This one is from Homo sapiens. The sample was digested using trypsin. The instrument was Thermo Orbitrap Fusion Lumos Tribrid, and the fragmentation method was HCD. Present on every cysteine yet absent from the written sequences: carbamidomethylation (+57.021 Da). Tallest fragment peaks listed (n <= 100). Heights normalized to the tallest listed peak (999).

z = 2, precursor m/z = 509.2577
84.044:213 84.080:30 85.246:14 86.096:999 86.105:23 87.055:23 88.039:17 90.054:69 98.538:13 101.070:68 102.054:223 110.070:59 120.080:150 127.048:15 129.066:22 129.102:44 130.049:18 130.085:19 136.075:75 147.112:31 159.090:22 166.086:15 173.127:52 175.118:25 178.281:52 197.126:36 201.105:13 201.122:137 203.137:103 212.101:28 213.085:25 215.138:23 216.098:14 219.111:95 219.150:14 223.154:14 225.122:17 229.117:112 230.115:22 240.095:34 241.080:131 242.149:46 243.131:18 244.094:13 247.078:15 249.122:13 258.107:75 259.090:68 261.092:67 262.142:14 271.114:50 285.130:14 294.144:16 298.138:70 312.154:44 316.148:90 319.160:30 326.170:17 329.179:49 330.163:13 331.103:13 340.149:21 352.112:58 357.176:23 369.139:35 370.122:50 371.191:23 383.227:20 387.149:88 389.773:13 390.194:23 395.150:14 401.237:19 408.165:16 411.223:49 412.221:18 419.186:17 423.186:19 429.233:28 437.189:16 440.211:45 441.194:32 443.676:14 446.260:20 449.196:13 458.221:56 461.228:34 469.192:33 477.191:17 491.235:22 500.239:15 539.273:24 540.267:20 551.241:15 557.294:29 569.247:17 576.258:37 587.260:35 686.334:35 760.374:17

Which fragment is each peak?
{"90.05": "y1 +A", "203.14": "y2 +I", "461.23": "y4 +EE", "229.12": "b2 +VE", "316.15": "b3 +S", "429.23": "b4 +L", "557.29": "b5 +Q", "686.33": "b6 +E", "298.14": "b3-H2O", "411.22": "b4-H2O", "539.27": "b5-H2O", "540.27": "b5-NH3", "201.12": "a2", "401.24": "a4", "312.15": "internal ESL-H2O", "329.18": "internal SLQ", "330.16": "internal ESL", "369.14": "internal QEE-H2O", "371.19": "internal LQE", "387.15": "internal QEE", "458.22": "internal ESLQ", "84.04": "Imm-E-H2O", "86.10": "Imm-L/I", "101.07": "Imm-Q", "102.05": "Imm-E"}

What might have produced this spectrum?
{"VESLQEEIA": 0.99}

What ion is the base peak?
m/z 86.096 represents Imm-L/I, namely the immonium ion of leucine or isoleucine.